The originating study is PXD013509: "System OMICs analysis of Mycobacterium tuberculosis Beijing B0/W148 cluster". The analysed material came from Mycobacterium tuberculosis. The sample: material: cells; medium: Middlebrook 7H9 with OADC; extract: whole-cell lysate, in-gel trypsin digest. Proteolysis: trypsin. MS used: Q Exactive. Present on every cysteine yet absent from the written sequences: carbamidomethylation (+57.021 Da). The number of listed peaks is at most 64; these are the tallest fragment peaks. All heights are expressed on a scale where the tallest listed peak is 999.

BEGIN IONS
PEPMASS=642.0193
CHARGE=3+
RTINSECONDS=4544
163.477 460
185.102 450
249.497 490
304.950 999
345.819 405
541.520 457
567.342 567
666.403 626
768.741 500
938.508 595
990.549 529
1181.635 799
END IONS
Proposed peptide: GGLTGMLLGSVSNAVLHAAR
Chance of being right: 60%
Lower-ranked matches: none of these 40%
Peak labels: 567.342 = y5, 666.403 = y6, 938.508 = y9, 1181.635 = y12